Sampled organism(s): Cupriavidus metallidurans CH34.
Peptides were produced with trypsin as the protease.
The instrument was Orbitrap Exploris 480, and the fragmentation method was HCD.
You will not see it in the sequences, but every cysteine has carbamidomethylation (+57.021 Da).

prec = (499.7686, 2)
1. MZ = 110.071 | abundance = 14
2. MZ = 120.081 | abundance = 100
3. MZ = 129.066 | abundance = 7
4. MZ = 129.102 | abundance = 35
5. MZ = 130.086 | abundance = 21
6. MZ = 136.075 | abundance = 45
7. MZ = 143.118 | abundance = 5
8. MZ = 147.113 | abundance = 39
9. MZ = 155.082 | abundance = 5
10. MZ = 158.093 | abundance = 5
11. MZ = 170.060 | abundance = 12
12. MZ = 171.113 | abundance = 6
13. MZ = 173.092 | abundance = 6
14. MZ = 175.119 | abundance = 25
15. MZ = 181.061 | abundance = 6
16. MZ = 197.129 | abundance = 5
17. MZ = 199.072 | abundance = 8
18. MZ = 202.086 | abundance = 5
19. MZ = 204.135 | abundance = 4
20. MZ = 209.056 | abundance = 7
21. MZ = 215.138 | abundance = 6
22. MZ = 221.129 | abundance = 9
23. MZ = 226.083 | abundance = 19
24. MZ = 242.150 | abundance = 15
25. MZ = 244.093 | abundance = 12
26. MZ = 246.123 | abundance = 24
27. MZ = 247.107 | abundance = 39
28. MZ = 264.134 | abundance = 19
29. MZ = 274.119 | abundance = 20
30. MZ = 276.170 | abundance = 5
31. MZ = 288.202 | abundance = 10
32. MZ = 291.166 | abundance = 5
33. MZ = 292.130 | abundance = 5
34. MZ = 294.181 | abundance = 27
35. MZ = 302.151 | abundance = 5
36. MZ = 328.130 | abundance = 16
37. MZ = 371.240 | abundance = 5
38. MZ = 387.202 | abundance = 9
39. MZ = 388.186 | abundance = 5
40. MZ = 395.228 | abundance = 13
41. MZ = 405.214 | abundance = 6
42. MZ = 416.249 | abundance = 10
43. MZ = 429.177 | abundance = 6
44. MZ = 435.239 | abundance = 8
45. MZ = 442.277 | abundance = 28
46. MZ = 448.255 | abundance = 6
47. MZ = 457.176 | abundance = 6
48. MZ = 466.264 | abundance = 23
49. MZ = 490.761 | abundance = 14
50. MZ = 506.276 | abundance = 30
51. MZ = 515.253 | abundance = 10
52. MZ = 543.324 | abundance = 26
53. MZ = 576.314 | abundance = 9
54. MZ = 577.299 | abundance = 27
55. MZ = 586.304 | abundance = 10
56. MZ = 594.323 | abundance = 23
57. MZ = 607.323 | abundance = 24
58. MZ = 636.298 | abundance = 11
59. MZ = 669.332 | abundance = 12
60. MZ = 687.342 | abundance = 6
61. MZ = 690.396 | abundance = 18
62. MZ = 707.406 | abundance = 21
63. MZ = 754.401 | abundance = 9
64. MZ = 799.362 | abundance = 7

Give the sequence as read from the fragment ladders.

The precursor at m/z 499.7686 with charge 2+ has a neutral mass of 997.523 Da.

The y series is read from the C-terminus and starts from water plus a proton (19.018):
y1 147.113: +128.095 = K
y2 294.181: +147.068 = F
y3 395.228: +101.047 = T
y4 466.264: +71.036 = A
y5 594.323: +128.059 = Q
y6 707.406: +113.083 = L/I
What is left from the last y ion to MH+: 291.12 = a mass that would fit Q + Y

b ladder, starting at 1.007 for a proton, read from the N-terminus:
b2 292.130: +291.123 = a mass that would fit Q + Y
b3 405.214: +113.084 = L/I

Putting the steps together: [gap 291.123]LQATFK. This is not a full sequence. L is written for L/I.

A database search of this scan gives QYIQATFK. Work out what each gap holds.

- QY: calculated 291.122, observed 291.123
Total: 997.523 Da calculated, 997.523 Da from the precursor.

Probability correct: 99%
Annotated peaks: 147.113 = y(1), 294.181 = y(2), 395.228 = y(3), 466.264 = y(4), 594.323 = y(5), 707.406 = y(6), 292.130 = b(2), 405.214 = b(3), 129.102 = y(1)-18, 130.086 = y(1)-17, 276.170 = y(2)-18, 448.255 = y(4)-18, 576.314 = y(5)-18, 577.299 = y(5)-17, 274.119 = b(2)-18, 387.202 = b(3)-18, 388.186 = b(3)-17, 687.342 = b(6)-18, 264.134 = a(2), 490.761 = prec-18^2, 155.082 = internal AT-18, 173.092 = internal AT, 242.150 = internal IQ, 120.081 = Imm-F, 136.075 = Imm-Y